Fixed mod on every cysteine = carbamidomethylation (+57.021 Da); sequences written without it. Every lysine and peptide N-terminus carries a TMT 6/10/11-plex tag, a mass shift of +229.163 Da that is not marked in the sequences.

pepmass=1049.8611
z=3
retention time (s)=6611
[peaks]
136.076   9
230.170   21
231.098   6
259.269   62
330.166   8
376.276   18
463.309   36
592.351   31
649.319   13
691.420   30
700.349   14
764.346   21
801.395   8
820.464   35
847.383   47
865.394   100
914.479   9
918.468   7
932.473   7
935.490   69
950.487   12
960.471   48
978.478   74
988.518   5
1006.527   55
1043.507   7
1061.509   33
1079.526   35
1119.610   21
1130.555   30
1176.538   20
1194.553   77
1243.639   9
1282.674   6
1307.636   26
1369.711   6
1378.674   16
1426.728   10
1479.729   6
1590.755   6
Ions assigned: 136.076 is immonium Y, 230.170 is whole tag, 231.098 is TE internal, 330.166 is DTI internal, 376.276 is y1, 463.309 is y2, 592.351 is y3, 649.319 is b4, 691.420 is y4, 700.349 is b5-CH4SO, 764.346 is b5, 801.395 is b6-CH4SO, 820.464 is y5, 847.383 is b6-H2O, 865.394 is b6, 914.479 is b7-CH4SO, 918.468 is y6-NH3, 935.490 is y6, 950.487 is a7, 960.471 is b7-H2O, 978.478 is b7, 988.518 is y7-H2O, 1006.527 is y7, 1061.509 is b8-H2O, 1079.526 is b8, 1119.610 is y8, 1130.555 is b9-CH4SO, 1176.538 is b9-H2O, 1194.553 is b9, 1243.639 is b10-CH4SO, 1282.674 is y9, 1307.636 is b10, 1369.711 is y10, 1378.674 is b11, 1426.728 is y11, 1479.729 is b12, 1590.755 is b13-H2O
Likeliest peptide: GM(ox)SQDTITDLATEIGSYLAN(deam)EVESK [confident]
Calculated mass: 3146.5583 Da | Error: +1.0 ppm | Cleavages seen: 20 of 24 | Neutral mass: 3146.561 Da

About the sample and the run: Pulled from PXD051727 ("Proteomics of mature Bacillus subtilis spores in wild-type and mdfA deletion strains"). This sample is of Bacillus subtilis PY79 origin. Conditions of this sample: strain: PY79; material: mature spores; extract: high pH reversed-phase peptide fraction; fraction: 2. The proteins underwent trypsin digestion. Instrument used: Orbitrap Fusion.